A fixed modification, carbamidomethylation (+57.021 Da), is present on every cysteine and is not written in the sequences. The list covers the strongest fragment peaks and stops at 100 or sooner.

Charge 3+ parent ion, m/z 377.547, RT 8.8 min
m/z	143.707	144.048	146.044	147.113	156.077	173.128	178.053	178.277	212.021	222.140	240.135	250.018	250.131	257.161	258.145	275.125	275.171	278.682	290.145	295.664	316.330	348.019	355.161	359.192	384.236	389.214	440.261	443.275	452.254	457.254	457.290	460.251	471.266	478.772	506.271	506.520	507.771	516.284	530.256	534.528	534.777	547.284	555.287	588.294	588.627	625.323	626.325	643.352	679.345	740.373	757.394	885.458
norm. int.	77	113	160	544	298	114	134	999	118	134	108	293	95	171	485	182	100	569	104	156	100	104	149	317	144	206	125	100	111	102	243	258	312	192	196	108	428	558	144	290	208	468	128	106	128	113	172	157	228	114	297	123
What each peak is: 147.113 is y1 +K, 275.171 is y2 +Q, 389.214 is y3 +N, 460.251 is y4 +A, 547.284 is y5 +S, 452.254 is y8(2+) +RSI, 516.284 is y9(2+) +Q, 384.236 is b3 +VQR, 471.266 is b4 +S, 257.161 is y2-H2O, 258.145 is y2-NH3, 530.256 is y5-NH3, 507.771 is y9-NH3(2+), 443.275 is a4, 359.192 is internal SISA
Matches:
#1 VQRSISANQK, probability 99%
Monoisotopic mass: 1129.6204 Da
Intensity explained: 38%
Backbone bonds with an ion: 9 of 9

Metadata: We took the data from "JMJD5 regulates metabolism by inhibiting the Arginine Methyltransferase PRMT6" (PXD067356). Organisms in this study: Homo sapiens and Mus musculus. The sample: genotype: JMJD5 catalytically dead mutant. The sample was digested using trypsin. Measured on Orbitrap Fusion Lumos (HCD).